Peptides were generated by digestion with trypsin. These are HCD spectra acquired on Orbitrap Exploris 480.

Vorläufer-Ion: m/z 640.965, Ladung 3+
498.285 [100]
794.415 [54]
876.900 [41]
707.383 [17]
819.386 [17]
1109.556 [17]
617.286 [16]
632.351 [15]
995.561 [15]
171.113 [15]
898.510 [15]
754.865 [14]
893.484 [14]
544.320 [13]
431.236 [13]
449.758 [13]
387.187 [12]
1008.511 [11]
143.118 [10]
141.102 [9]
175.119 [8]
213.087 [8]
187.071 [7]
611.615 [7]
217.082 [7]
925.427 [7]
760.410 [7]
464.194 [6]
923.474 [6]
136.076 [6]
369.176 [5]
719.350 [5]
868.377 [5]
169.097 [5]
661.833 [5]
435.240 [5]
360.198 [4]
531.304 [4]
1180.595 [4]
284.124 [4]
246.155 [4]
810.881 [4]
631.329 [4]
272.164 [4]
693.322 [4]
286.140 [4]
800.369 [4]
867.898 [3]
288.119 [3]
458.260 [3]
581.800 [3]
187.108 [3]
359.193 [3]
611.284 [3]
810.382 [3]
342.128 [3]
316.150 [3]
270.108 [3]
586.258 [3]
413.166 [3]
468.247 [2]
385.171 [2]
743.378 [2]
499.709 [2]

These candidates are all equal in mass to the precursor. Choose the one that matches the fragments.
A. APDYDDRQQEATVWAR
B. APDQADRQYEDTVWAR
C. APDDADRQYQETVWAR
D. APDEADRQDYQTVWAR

D. b and y ion matches: 9 for A, 9 for B, 10 for C and 16 for D.

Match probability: 99%
Interpreted peaks:
175.119,y1 +R
246.155,y2 +A
531.304,y4 +VW
632.351,y5 +T
760.410,y6 +Q
923.474,y7 +Y
661.833,y10++ +RQD
719.350,y11++ +D
754.865,y12++ +A
819.386,y13++ +E
876.900,y14++ +D
925.427,y15++ +P
617.286,y15+++
169.097,b2 +AP
284.124,b3 +D
413.166,b4 +E
499.709,b9++
743.378,y6-NH3
810.382,y13-H2O++
810.881,y13-NH3++
867.898,y14-H2O++
141.102,a2
385.171,a4
342.128,int PDE
136.076,imm(Y)